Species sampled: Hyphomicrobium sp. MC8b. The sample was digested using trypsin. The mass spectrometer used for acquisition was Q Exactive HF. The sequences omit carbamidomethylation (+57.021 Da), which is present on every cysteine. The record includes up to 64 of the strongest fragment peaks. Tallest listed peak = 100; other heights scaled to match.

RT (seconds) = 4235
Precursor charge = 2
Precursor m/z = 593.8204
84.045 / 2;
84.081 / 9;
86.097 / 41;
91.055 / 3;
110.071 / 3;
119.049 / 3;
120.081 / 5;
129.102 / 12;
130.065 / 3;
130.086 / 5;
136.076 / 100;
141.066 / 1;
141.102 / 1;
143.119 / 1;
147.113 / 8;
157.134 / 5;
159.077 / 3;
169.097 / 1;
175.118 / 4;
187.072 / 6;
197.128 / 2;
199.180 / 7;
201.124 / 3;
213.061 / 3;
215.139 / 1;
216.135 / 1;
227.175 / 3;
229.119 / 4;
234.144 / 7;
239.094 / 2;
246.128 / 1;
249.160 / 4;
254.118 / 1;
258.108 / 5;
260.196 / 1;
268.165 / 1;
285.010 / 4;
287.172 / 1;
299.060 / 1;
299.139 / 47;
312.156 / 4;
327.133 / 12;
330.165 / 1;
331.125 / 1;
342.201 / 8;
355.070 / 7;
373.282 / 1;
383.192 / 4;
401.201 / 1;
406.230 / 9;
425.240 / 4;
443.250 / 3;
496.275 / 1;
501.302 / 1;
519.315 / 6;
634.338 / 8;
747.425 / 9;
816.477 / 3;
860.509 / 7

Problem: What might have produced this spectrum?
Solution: YYILDLTASK
Estimated probability: 0.99
Other possibilities: -

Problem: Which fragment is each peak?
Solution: 147.113 = y1, 234.144 = y2, 406.230 = y4, 519.315 = y5, 634.338 = y6, 747.425 = y7, 860.509 = y8, 327.133 = b2, 129.102 = y1-H2O, 130.086 = y1-NH3, 216.135 = y2-H2O, 287.172 = y3-H2O, 501.302 = y5-H2O, 299.139 = a2, 141.066 = AS-H2O internal, 159.077 = AS internal, 197.128 = LT-H2O internal, 199.180 = IL-CO internal, 201.124 = LD-CO internal, 215.139 = LT internal, 227.175 = IL internal, 229.119 = LD internal, 312.156 = DLT-H2O internal, 330.165 = DLT internal, 342.201 = ILD internal, 401.201 = DLTA internal, 443.250 = LDLT internal, 84.081 = imm K-NH3, 86.097 = imm L/I, 136.076 = imm Y

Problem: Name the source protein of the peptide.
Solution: Polyhydroxyalkanoate synthase (SAMN04488557_1554, A0A1I7NCB3, Hyphomicrobium facile), residues 272 to 281.

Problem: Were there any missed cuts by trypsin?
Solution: Count: 0.

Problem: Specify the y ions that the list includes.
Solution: y1, y2, y4, y5, y6, y7 and y8.

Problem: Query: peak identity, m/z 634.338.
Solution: The peak at m/z 634.338 comes from y6, that is, the last 6 residues (DLTASK), charge 1+.